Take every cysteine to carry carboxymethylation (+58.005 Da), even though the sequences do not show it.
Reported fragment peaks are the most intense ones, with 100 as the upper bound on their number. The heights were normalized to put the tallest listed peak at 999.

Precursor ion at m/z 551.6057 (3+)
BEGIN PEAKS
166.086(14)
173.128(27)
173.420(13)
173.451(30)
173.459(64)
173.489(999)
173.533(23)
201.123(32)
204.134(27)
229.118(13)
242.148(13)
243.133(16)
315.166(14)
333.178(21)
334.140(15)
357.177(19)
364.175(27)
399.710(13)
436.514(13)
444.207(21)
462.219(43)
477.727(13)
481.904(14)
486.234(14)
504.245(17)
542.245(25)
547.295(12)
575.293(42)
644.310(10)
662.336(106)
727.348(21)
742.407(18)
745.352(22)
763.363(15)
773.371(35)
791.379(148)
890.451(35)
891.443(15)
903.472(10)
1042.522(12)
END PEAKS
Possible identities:
- LQDFASTVESLEEGK: 0.99
Modified residues: none; Calculated monoisotopic mass: 1651.7941 Da; Backbone bonds with an ion: 9 of 14; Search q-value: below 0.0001; Precursor neutral mass: 1651.795 Da
Peaks accounted for:
  204.134 y2
  242.148 b2
  315.166 y3-18
  333.178 y3
  334.140 internal DFA
  357.177 b3
  444.207 y4-18
  462.219 y4
  486.234 b4-18
  504.245 b4
  644.310 b6-18
  662.336 y6
  745.352 b7-18
  763.363 b7
  773.371 y7-18
  791.379 y7
  890.451 y8

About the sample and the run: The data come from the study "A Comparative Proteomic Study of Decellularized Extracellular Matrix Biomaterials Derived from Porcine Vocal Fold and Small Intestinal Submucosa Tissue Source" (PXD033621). Species sampled: Sus scrofa. The sample: material: vocal fold; treatment: decellularized. Proteins were proteolysed with trypsin. MS/MS acquired on Orbitrap Fusion.